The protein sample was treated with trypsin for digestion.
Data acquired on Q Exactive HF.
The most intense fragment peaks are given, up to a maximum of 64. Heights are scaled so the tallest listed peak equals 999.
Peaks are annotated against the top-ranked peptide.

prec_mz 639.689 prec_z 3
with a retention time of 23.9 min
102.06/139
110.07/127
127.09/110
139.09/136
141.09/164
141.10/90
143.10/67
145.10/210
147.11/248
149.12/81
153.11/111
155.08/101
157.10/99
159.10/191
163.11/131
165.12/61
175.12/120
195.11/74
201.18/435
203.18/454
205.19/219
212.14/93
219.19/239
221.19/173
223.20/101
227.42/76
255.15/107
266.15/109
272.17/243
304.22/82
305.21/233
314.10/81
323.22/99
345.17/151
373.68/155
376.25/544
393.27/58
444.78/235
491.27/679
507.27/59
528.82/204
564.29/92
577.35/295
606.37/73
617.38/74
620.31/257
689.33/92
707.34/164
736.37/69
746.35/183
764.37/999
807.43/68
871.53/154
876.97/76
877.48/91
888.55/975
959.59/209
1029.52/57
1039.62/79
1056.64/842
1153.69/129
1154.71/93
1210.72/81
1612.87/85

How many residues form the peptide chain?
It contains 13 residues.

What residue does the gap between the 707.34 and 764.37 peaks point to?
gap=57.03; residue=glycine (G); residue mass=57.02

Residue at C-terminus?
It is arginine (R).

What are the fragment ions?
175.12: y1 +R
272.17: y2 +P
888.55: y5 +PSK[iTRAQ8plex]
444.78: y5^2
959.59: y6 +A
1056.64: y7 +P
528.82: y7^2
1153.69: y8 +P
577.35: y8^2
1210.72: y9 +G
376.25: b1 +[iTRAQ8plex]-A
491.27: b2 +D
620.31: b3 +E
707.34: b4 +S
764.37: b5 +G
1029.52: b8 +PPA
255.15: y2-17
871.53: y5-17
1039.62: y7-17
689.33: b4-18
746.35: b5-18
127.09: int(GP-28)
155.08: int(GP)
195.11: int(PP)
102.06: immonium E

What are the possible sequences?
1. [iTRAQ8plex]-ADESGPPAPSK[iTRAQ8plex]PR (very high)

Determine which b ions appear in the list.
b1, b2, b3, b4, b5 and b8.

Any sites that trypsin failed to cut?
Missed cleavages: none.

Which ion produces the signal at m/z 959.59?
The ion y6 gives the peak at m/z 959.59; it corresponds to the last 6 residues (APSKPR), charge 1+.

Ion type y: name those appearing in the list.
y1, y2, y5, y6, y7, y8 and y9.